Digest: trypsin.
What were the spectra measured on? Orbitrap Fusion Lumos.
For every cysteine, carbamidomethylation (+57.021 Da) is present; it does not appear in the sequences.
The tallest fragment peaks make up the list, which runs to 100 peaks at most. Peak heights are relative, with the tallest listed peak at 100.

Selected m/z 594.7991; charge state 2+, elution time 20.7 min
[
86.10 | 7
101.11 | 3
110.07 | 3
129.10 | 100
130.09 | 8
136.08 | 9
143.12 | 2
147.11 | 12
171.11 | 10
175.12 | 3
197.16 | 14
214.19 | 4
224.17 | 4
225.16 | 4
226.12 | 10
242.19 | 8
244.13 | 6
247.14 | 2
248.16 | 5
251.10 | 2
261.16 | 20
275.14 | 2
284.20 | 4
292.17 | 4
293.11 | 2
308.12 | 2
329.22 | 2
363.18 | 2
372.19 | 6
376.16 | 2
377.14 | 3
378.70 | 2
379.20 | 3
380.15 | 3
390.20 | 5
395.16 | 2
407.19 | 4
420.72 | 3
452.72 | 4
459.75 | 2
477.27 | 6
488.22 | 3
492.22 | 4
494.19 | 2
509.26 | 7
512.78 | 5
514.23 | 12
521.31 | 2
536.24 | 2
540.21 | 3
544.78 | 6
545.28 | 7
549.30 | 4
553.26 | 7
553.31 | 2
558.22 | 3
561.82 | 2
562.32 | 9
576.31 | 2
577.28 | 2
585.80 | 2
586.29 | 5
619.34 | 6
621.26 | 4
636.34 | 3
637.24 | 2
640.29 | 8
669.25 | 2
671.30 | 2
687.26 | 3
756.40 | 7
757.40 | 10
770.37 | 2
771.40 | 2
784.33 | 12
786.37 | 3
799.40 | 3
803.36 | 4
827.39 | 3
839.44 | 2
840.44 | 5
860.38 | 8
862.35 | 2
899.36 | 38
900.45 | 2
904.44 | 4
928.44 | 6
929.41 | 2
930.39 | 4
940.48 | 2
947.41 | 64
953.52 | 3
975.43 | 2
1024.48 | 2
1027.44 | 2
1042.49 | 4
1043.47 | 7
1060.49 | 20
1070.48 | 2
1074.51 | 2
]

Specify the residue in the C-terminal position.
Lysine (K).

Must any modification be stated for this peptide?
No reportable modification.

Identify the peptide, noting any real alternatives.
KISGYSYENK - secure

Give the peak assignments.
86.10: imm. L/I, 101.11: a1, 129.10: y1-H2O, 130.09: y1-NH3, 136.08: imm. Y, 147.11: y1, 214.19: a2, 224.17: b2-H2O, 225.16: b2-NH3, 242.19: b2, 244.13: y2-NH3, 261.16: y2, 308.12: internal SGY, 329.22: b3, 372.19: y3-H2O, 380.15: internal SYE, 390.20: y3, 395.16: internal SGYS, 521.31: a5, 536.24: y4-NH3, 549.30: b5, 553.26: y4, 585.80: p-H2O^2, 586.29: p-NH3^2, 636.34: b6, 640.29: y5, 771.40: a7, 799.40: b7, 803.36: y6, 860.38: y7, 900.45: a8, 928.44: b8, 930.39: y8-NH3, 947.41: y8, 1024.48: b9-H2O, 1042.49: b9, 1043.47: y9-NH3, 1060.49: y9
Another precursor seems to contribute: YKDYEEGMR (2+, m/z 595.76): 175.12: y1, 292.17: b2, 363.18: y3, 407.19: b3, 492.22: y4, 621.26: y5, 784.33: y6, 899.36: y7, 1027.44: y8